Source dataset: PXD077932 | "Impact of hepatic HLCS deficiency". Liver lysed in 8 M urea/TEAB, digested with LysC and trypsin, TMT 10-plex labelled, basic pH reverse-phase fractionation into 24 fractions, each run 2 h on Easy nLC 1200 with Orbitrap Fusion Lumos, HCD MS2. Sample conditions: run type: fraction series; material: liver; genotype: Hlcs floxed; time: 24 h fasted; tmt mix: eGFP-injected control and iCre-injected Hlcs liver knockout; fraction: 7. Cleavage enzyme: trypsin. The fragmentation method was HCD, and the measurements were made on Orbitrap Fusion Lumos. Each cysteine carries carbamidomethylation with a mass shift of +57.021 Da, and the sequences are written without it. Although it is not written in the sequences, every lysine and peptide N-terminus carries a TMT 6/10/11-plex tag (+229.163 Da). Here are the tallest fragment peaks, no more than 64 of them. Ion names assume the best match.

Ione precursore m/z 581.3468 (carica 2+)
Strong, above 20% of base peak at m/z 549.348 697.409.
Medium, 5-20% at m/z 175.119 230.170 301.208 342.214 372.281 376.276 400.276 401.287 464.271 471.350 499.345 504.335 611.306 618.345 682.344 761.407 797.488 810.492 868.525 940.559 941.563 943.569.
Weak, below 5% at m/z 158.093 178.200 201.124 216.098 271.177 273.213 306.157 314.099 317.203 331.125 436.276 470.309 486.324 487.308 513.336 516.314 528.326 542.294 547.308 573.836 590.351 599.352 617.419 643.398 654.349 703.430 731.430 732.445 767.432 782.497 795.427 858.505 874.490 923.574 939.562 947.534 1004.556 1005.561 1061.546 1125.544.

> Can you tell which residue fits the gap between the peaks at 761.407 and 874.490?
Subtraction gives 113.083, which matches the residue mass of leucine or isoleucine (L/I) (113.084).

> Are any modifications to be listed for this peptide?
Yes, this peptide carries oxidation on M4.

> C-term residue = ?
Arginine (R)

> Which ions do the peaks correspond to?
precursor-CH4SO²⁺ 549.348
b5-CH4SO 697.409
y3 401.287
a3 471.350
y1 175.119
intact tag 230.170
b6-CH4SO 810.492
b2 400.276
b5 761.407
b3 499.345
b1 301.208
a2 372.281
y7-CH4SO 797.488
a1 273.213
y2-NH3 271.177
y5-CH4SO 599.352
b7-CH4SO 923.574
b6 874.490
y4 516.314
y1-NH3 158.093

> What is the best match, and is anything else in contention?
{"AVVM(+15.99)DLLR": 0.99}
Probably co-isolated: SFM(+15.99)ALSQDIQK [z=3] - y1 376.276, b2 464.271, y2 504.335, b3 611.306, y3 617.419, b4 682.344, y4 732.445, b5 795.427, y6 947.534, b8 1125.544